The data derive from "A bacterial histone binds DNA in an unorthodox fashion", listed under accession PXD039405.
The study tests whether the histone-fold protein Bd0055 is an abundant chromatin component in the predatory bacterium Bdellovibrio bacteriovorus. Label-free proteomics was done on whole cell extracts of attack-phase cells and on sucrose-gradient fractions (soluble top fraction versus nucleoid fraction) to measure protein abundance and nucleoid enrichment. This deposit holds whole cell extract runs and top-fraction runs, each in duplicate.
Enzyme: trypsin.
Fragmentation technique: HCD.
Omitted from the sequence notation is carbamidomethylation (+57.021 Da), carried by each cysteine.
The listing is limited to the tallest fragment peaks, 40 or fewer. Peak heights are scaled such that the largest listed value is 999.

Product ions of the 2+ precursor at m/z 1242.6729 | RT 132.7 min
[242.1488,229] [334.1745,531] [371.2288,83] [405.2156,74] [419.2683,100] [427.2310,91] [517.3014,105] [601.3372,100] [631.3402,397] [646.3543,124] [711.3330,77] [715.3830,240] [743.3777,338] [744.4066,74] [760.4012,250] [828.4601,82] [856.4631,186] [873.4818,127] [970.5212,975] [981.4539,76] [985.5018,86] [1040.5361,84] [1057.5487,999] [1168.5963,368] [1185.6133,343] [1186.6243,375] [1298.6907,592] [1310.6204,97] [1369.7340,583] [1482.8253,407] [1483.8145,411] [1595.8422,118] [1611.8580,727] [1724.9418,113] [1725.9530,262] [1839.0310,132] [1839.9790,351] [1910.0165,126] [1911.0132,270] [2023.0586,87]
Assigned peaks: y4+ 517.3014 | y5+ 631.3402 | y8+ 970.5212 | y9+ 1057.5487 | y10+ 1185.6133 | y11+ 1298.6907 | y12+ 1369.7340 | y13+ 1482.8253 | y15+ 1724.9418 | y17+ 1910.0165 | b3+ 334.1745 | b6+ 646.3543 | b7+ 760.4012 | b8+ 873.4818 | b15+ 1611.8580 | y3-H2O+ 371.2288 | y9-NH3+ 1040.5361 | y10-NH3+ 1168.5963 | b7-NH3+ 743.3777 | b8-NH3+ 856.4631 | b9-NH3+ 985.5018 | LQ internal 242.1488 | YLQ internal 405.2156 | LQAN internal 427.2310 | PELNQE internal 711.3330 | y10+ 13C 1186.6243 | y17+ 13C 1911.0132
Peptide call: LGYLQANIELALQSPELNQELK
Confidence: 0.99
Lower-ranked matches: none in contention
Mods: none; Calculated mass: 2483.3272 Da; Precursor mass error: +1.6 ppm; Bonds covered: 14 of 21; Order not fixed by the main ion series: L1-Y3, L4-Q5, E16-L17, Q19-K22